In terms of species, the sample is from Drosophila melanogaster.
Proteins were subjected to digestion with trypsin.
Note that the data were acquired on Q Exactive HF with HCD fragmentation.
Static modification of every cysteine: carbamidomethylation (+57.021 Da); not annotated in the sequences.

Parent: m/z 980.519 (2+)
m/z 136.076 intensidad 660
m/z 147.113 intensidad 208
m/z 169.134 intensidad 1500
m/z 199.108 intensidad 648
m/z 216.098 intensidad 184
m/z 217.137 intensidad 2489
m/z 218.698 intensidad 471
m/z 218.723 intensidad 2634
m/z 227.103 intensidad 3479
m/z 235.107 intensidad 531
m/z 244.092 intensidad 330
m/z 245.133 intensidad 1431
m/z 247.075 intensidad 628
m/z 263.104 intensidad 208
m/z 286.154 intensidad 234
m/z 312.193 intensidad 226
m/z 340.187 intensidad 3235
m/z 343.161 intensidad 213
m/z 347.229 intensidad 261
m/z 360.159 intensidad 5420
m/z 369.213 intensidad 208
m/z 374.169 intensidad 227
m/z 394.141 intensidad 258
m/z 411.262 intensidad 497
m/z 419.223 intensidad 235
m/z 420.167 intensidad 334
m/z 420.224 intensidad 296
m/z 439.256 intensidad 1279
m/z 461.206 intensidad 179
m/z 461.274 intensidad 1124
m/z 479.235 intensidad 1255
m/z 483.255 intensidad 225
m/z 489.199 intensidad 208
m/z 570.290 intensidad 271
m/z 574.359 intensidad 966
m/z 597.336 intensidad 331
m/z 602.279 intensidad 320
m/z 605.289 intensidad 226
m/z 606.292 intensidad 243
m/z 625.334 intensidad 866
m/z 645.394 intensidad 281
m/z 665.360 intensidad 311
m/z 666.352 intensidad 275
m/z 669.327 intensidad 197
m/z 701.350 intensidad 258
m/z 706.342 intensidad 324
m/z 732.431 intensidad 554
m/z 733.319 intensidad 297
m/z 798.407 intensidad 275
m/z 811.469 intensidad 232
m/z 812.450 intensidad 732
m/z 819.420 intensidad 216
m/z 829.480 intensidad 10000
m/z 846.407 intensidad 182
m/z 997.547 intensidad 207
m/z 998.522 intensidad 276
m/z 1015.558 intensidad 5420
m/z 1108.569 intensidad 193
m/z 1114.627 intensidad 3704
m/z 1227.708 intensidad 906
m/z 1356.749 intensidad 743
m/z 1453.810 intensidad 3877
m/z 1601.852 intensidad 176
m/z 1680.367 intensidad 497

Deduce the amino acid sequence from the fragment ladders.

The precursor appears at m/z 980.519 with charge 2+; its neutral mass is 1959.023 Da.

y ions read from the C-terminal end; the starting point is water plus a proton (19.018):
y1 147.113: +128.095 = K
y3 347.229: +200.116 = a gap that may be L/I + S, or T + V (this step gives no order)
y4 461.274: +114.045 = N
y5 574.359: +113.085 = L/I
y6 645.394: +71.035 = A
y7 732.431: +87.037 = S
y8 829.480: +97.049 = P
y9 1015.558: +186.078 = W
y10 1114.627: +99.069 = V
y11 1227.708: +113.081 = L/I
y12 1356.749: +129.041 = E
y13 1453.810: +97.061 = P
Final y -> MH+: 506.22 = residues not identified by this step

From a start of one proton (1.007), the b ions read from the N-terminal end:
b2 245.133: +244.126 = a gap that may be F + P, or L/I + M (this step gives no order)
b3 360.159: +115.026 = D
b? 733.319: +373.160 = residues not identified by this step
b? 846.407: +113.088 = L/I

Across the two ladders, b 360.159 to the complement of y 1453.810: 147.07 = F

So far the sequence reads {244.126}DFPELVWPSALN{200.116}K, with masses in place of the unread parts. Mass does not tell L from I, so L stands for either.

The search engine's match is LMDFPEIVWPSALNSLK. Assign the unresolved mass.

244.126 Da is LM, whose residues add up to 244.125.
200.116 Da is SL, whose residues add up to 200.116.
Its calculated mass is 1959.018 Da, and the precursor gives 1959.023.

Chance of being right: 0.99
Identified fragments: 147.113: y1, 199.108: PE-28 internal, 217.137: a2, 227.103: PE internal, 235.107: DF-28 internal, 245.133: b2, 247.075: MD internal, 263.104: DF internal, 286.154: VW internal, 340.187: PEI internal, 347.229: y3, 360.159: b3, 369.213: PSAL internal, 374.169: FPE internal, 394.141: MDF internal, 439.256: PEIV internal, 461.274: y4, 483.255: PSALN internal, 489.199: DFPE internal, 570.290: PSALNS internal, 574.359: y5, 625.334: PEIVW internal, 645.394: y6, 732.431: y7, 733.319: b6, 811.469: y8-18, 812.450: y8-17, 829.480: y8, 846.407: b7, 997.547: y9-18, 998.522: y9-17, 1015.558: y9, 1114.627: y10, 1227.708: y11, 1356.749: y12, 1453.810: y13